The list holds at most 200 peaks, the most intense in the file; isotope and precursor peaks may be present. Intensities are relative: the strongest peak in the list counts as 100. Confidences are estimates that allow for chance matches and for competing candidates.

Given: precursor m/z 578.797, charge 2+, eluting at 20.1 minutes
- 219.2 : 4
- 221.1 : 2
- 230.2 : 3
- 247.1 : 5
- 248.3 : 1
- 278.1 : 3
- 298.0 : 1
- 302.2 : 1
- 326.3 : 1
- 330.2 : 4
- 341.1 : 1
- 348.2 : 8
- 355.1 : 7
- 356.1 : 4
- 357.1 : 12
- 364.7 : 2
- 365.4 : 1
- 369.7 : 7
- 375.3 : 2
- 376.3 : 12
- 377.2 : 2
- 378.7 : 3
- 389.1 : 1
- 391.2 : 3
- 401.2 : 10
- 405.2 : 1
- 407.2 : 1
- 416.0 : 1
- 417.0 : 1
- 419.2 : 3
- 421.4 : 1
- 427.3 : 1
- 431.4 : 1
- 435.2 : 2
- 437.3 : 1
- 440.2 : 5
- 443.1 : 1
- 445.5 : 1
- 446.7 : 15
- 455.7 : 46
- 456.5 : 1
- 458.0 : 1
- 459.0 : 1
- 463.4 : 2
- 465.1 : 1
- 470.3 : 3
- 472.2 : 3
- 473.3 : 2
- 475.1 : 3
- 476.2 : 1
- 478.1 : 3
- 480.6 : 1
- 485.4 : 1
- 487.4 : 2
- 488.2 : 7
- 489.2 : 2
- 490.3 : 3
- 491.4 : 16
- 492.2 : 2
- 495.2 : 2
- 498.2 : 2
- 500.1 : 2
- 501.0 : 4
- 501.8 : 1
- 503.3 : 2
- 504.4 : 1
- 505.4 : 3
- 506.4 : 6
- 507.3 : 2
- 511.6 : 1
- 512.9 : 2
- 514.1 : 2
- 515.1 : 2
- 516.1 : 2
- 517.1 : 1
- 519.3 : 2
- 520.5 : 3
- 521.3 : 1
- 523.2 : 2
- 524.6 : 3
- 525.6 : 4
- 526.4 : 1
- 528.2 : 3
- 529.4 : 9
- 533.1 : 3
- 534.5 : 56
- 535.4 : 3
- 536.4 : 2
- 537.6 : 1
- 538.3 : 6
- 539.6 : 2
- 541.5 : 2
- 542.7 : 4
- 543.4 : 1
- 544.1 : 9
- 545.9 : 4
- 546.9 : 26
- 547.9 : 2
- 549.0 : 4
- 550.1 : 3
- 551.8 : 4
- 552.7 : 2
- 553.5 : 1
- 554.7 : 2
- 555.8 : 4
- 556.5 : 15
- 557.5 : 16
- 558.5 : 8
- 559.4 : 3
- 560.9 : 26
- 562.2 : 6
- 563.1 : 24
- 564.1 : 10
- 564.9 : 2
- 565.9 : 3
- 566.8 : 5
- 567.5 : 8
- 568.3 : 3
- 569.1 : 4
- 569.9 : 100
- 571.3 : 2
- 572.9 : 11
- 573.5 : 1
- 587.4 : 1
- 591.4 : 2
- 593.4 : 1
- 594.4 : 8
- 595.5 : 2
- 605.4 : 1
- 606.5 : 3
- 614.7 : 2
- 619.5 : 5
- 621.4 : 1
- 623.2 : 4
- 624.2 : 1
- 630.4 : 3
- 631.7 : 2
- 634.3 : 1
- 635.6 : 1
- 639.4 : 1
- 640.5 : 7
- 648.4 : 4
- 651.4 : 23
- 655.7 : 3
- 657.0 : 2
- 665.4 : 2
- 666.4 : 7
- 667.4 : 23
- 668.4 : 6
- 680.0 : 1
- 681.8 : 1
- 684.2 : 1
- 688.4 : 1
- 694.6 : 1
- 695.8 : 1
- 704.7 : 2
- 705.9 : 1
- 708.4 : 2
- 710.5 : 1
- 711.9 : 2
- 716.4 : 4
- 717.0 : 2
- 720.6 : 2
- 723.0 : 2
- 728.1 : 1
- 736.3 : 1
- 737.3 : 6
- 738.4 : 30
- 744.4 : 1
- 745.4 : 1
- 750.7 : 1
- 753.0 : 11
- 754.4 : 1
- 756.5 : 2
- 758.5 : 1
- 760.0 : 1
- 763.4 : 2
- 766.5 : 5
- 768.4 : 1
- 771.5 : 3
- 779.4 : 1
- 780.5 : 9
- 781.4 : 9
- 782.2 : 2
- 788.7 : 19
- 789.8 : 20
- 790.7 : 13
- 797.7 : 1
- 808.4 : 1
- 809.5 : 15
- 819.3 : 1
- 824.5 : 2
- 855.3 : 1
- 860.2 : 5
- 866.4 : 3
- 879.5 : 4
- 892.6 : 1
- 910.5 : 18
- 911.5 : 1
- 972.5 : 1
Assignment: VFTASC[+57.0215]DK[+229.1629] - very high, 99%
Calculated mass: 1155.5797 Da | Intensity explained: 34% | From protein: mRNA export factor RAE1 (RAE1, P78406) | Position in protein: 101-108 | Protein's organism: Homo sapiens | Neutral mass: 1155.579 Da | Order taken from the database: none
Ions assigned: 376.3 -> y1+, 491.4 -> y2+, 651.4 -> y3+, 738.4 -> y4+, 809.5 -> y5+, 910.5 -> y6+, 455.7 -> y6++, 529.4 -> y7++, 247.1 -> b2+, 348.2 -> b3+, 419.2 -> b4+, 506.4 -> b5+, 666.4 -> b6+, 781.4 -> b7+, 330.2 -> b3-H2O+, 401.2 -> b4-H2O+, 488.2 -> b5-H2O+, 648.4 -> b6-H2O+, 219.2 -> a2+, 569.9 -> prec-H2O++, 377.2 -> y1+ iso1, 489.2 -> b5-H2O+ iso1, 492.2 -> y2+ iso1, 507.3 -> b5+ iso1, 782.2 -> b7+ iso1, 911.5 -> y6+ iso1

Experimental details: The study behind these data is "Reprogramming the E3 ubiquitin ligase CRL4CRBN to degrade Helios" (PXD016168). Species of origin: Homo sapiens. Recorded for this sample: run type: fraction series; strain: Jurkat; material: cells; health: T-cell acute lymphoblastic leukemia cell line; time: 4 hours; tmt channels: vehicle (DMSO) x3, ALV1 1 µM, ALV2 1 µM; fraction: 15. Proteins were proteolysed with trypsin. MS/MS on Orbitrap Fusion Lumos, fragmentation by CID. Expect fragment mass errors of up to 0.5 m/z.